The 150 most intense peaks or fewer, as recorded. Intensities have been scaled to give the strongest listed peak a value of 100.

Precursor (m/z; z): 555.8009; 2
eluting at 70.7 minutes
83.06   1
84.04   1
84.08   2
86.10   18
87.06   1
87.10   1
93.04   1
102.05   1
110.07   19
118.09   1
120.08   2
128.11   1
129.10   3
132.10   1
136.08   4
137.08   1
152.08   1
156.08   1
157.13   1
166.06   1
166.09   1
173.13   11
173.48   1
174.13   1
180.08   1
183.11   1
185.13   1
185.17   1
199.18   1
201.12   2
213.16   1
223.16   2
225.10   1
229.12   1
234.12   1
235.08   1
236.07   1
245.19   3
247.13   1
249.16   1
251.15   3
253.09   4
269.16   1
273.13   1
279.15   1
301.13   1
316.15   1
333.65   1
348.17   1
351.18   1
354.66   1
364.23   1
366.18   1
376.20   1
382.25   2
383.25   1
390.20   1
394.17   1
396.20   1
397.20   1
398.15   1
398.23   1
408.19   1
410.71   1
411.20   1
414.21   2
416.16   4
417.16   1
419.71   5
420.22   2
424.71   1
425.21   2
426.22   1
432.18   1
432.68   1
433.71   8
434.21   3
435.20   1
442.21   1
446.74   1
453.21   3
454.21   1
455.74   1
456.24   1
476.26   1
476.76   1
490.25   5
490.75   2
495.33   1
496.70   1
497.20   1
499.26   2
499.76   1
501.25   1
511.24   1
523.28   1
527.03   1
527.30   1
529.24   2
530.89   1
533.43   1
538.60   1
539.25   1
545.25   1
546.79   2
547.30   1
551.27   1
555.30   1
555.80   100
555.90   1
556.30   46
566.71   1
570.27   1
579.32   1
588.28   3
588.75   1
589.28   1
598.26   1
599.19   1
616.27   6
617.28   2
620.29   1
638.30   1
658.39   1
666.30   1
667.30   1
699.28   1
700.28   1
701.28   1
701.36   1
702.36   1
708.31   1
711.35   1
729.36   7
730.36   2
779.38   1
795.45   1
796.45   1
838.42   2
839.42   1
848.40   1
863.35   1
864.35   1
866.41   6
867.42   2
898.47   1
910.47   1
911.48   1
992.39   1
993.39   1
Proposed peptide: SLDHYIHLI
How sure: 0.99
PTMs: none
Formula: C52H79N13O14
Mass error: +0.3 ppm
Explained intensity: 84%
Neutral mass: 1109.587 Da
Assignments: 132.10 = y1, 245.19 = y2, 382.25 = y3, 495.33 = y4, 658.39 = y5, 795.45 = y6, 398.23 = y6^2+, 910.47 = y7, 455.74 = y7^2+, 201.12 = b2, 316.15 = b3, 453.21 = b4, 616.27 = b5, 729.36 = b6, 866.41 = b7, 433.71 = b7^2+, 490.25 = b8^2+, 364.23 = y3-H2O, 446.74 = y7-H2O^2+, 183.11 = b2-H2O, 435.20 = b4-H2O, 598.26 = b5-H2O, 711.35 = b6-H2O, 848.40 = b7-H2O, 424.71 = b7-H2O^2+, 173.13 = a2, 425.21 = a4, 588.28 = a5, 701.36 = a6, 838.42 = a7, 546.79 = precursor-H2O^2+, 555.80 = precursor^2+, 223.16 = internal-IH-CO, 225.10 = internal-DH-CO, 229.12 = internal-LD, 251.15 = internal-IH, 253.09 = internal-DH, 273.13 = internal-HY-CO, 301.13 = internal-HY, 366.18 = internal-LDH, 414.21 = internal-HYI, 416.16 = internal-DHY, 527.30 = internal-YIHL, 529.24 = internal-LDHY, 551.27 = internal-HYIH, 86.10 = immonium L/I, 110.07 = immonium H, 136.08 = immonium Y, 87.10 = immonium L/I isotope, 137.08 = immonium Y isotope, 174.13 = a2 isotope, 383.25 = y3 isotope, 417.16 = internal-DHY isotope, 426.22 = a4 isotope, 434.21 = b7^2+ isotope, 454.21 = b4 isotope, 456.24 = y7^2+ isotope, 490.75 = b8^2+ isotope, 547.30 = precursor-H2O^2+ isotope, 556.30 = precursor^2+ isotope, 589.28 = a5 isotope, 617.28 = b5 isotope, 702.36 = a6 isotope, 730.36 = b6 isotope, 796.45 = y6 isotope, 839.42 = a7 isotope, 867.42 = b7 isotope, 911.48 = y7 isotope

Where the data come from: Species sampled: Homo sapiens. Conditions of this sample: run type: fraction series; strain: SK-N-MC expressing HLA-A*02:01; material: cells; health: Ewing sarcoma; treatment: interferon gamma; dose: 100 IU/mL; time: 24 h; extract: HLA class I peptides (bb7.2 immunoprecipitation); fraction: 8. Was there a digestion step? No, the peptides were measured without protease treatment. Measured on Orbitrap Fusion (HCD).